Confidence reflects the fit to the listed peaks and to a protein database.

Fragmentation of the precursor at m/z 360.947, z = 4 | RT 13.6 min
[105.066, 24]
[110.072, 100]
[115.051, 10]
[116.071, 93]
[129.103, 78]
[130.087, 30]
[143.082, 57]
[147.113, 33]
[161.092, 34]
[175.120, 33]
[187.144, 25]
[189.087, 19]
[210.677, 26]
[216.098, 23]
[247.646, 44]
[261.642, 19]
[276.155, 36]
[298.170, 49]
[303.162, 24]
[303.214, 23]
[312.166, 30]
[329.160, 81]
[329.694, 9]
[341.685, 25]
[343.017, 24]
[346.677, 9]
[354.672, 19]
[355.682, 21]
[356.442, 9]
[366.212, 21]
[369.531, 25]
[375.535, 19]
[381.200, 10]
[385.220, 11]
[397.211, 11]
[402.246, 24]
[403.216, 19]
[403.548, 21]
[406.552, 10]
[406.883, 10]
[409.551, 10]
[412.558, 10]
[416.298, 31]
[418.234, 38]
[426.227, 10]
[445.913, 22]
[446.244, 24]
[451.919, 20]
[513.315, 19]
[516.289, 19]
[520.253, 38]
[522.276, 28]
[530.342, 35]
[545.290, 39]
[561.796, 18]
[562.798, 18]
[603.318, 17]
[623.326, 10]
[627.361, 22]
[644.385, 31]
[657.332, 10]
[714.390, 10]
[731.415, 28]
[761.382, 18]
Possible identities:
1) STLRDHSNNIRK - 99%
Chemical formula: C58H101N23O20; Calculated monoisotopic mass: 1439.7593 Da; Explained intensity: 40%; Cleavages seen: 8 of 11; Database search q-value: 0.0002; Species: Clostridioides difficile; Observed mass: 1439.759 Da; Stretches of unproven order: L3-H6
What each peak is: 110.07: imm. H | 129.10: y1-H2O | 130.09: y1-NH3 | 147.11: y1 | 161.09: a2 | 189.09: b2 | 303.21: y2 | 346.68: b6-H2O(2+) | 355.68: b6(2+) | 356.44: prec-H2O(4+) | 366.21: y6(2+) | 385.22: internal-LRD | 416.30: y3 | 418.23: y10(3+) | 426.23: y7-NH3(2+) | 451.92: y11(3+) | 513.32: y4-NH3 | 522.28: internal-LRDH | 530.34: y4 | 561.80: y9-NH3(2+) | 627.36: y5-NH3 | 644.39: y5 | 714.39: y6-NH3 | 731.42: y6

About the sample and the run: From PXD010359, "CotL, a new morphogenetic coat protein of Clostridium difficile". The analysed material came from Clostridioides difficile 630. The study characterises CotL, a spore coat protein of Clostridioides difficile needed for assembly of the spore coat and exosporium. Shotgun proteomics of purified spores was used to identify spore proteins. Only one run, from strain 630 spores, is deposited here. Sample conditions: strain: 630; material: spores; extract: total spore proteins, urea 8 M. The proteins were cleaved with trypsin. Acquisition: HCD on Q Exactive HF.